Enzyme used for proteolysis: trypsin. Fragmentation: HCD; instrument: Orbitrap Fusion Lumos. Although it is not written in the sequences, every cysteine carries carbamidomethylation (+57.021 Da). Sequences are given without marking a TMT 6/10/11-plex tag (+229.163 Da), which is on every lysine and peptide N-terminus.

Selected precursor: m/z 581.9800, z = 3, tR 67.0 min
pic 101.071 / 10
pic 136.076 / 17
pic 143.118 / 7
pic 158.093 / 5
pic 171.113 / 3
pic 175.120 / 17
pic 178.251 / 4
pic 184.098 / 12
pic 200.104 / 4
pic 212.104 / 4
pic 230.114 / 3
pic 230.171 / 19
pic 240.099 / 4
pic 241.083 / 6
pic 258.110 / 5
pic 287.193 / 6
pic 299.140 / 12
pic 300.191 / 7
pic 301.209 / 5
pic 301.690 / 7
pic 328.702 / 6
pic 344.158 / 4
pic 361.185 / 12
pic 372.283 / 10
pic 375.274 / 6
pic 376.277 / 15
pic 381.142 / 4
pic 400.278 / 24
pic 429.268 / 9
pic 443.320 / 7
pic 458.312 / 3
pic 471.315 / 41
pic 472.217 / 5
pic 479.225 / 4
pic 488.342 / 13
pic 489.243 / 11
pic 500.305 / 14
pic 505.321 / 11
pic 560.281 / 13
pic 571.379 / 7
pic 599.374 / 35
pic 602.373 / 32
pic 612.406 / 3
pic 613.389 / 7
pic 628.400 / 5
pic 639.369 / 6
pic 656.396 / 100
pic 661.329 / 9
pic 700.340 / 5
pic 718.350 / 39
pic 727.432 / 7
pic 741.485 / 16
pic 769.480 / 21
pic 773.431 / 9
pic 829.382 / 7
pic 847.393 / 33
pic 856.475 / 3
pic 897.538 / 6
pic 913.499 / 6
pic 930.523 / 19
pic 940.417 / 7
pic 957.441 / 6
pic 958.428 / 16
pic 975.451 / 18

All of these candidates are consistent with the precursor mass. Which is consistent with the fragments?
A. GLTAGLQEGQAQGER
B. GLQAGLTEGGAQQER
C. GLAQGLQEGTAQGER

C, peptide GLAQGLQEGTAQGER. Match counts for b and y ions: 6 for A, 8 for B and 15 for C.

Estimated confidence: 0.99
Assigned peaks:
  101.071 Q immonium
  143.118 int GL-CO
  158.093 y1-NH3
  171.113 int GL
  175.120 y1
  200.104 int AQ
  212.104 int GTA-H2O
  230.114 int GTA
  230.171 tag ion
  240.099 int QE-H2O
  258.110 int QE
  287.193 b1
  344.158 y3-NH3
  361.185 y3
  372.283 a2
  400.278 b2
  443.320 a3
  471.315 b3
  472.217 y4-NH3
  479.225 y9-H2O 2+
  489.243 y4
  560.281 y5
  571.379 a4
  599.374 b4
  628.400 a5
  639.369 b5-NH3
  656.396 b5
  661.329 y6
  700.340 y7-H2O
  718.350 y7
  741.485 a6
  769.480 b6
  829.382 y8-H2O
  847.393 y8
  897.538 b7
  957.441 y9-H2O
  958.428 y9-NH3
  975.451 y9